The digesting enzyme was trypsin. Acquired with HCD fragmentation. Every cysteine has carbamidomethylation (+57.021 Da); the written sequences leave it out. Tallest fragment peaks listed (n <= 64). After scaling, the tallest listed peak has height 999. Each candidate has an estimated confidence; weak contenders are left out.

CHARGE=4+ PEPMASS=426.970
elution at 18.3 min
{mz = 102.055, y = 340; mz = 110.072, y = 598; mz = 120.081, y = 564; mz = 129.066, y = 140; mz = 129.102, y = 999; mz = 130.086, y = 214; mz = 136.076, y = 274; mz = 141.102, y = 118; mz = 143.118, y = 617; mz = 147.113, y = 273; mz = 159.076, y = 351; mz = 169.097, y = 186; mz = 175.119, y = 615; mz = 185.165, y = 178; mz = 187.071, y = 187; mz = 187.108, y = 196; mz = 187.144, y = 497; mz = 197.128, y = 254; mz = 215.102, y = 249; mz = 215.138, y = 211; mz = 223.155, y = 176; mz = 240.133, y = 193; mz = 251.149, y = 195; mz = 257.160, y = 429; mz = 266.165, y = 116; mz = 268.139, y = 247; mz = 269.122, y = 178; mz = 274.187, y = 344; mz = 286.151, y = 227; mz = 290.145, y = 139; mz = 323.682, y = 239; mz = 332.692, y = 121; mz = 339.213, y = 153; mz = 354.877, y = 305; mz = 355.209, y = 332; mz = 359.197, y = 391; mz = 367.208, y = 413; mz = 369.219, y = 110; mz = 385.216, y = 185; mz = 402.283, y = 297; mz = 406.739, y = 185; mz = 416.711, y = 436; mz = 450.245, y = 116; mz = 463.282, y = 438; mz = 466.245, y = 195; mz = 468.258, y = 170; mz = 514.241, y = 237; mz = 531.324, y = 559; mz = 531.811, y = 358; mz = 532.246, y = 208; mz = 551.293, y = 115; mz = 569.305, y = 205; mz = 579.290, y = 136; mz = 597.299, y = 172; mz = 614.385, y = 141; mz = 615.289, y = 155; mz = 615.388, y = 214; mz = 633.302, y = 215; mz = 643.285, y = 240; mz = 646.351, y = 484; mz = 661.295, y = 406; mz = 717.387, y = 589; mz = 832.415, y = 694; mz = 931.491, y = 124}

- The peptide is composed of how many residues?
  Residues: 14.

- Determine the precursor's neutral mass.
  Applying (m/z − 1.00728) × 4 yields 1703.851 Da.

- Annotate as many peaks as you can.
  y1	175.119
y2	274.187
y3	402.283
y4	531.324
y4^2	266.165
y5	646.351
y5^2	323.682
y6	717.387
y6^2	359.197
y7	832.415
y7^2	416.711
y8	931.491
y8^2	466.245
b2	286.151
b3	385.216
b5	661.295
y2-NH3	257.160
b2-H2O	268.139
b2-NH3	269.122
b3-H2O	367.208
b4-CH4SO	468.258
b4-H2O	514.241
b5-CH4SO	597.299
b5-H2O	643.285
a1	102.055
a5	633.302
internal DA-CO	159.076
internal DA	187.071
internal VD-CO	187.108
internal VD	215.102

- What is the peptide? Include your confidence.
  1. ERVM[Oxidation]EIVDADEKVR | confident, 99%

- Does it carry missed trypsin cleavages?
  2, C-terminal to R2 and K12.

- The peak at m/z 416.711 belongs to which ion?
  m/z 416.711, ion y7^2, the last 7 residues (DADEKVR), charge 2+.